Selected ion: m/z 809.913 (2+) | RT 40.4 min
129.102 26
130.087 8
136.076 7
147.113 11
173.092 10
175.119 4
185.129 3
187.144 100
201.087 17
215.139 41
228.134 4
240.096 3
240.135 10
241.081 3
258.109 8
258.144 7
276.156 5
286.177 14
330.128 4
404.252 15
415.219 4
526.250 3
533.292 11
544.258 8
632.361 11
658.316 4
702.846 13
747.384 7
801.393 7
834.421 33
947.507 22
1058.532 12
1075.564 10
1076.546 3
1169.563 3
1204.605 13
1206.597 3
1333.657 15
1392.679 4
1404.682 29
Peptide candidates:
  TIAEEQLSDVEKEK (0.99)
Elemental formula: C68H115N17O28 | Bond coverage: 12 of 13 | Measured neutral mass: 1617.811 Da | Stretches of unproven order: T1-I2
Peak assignments:
129.102: y(1)-H2O+
130.087: y(1)-NH3+
147.113: y(1)+
173.092: int(AE-CO)
185.129: int(IA)
187.144: a(2)+
201.087: int(AE)
215.139: b(2)+
240.096: int(EQ-H2O)
258.109: int(EQ)
258.144: y(2)-H2O+
276.156: y(2)+
286.177: b(3)+
330.128: int(AEE)
404.252: y(3)+
415.219: b(4)+
526.250: b(5)-H2O+
533.292: y(4)+
544.258: b(5)+
632.361: y(5)+
658.316: y(11)-H2O++
702.846: y(12)++
747.384: y(6)+
801.393: precursor-NH3++
834.421: y(7)+
947.507: y(8)+
1058.532: y(9)-NH3+
1075.564: y(9)+
1204.605: y(10)+
1333.657: y(11)+
1404.682: y(12)+

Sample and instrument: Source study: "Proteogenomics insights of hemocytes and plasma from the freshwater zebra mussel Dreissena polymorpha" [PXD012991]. Organism(s): Dreissena polymorpha. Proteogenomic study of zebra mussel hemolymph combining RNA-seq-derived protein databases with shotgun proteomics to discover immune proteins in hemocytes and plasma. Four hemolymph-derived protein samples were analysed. Digestion was done with trypsin. Run on Q Exactive.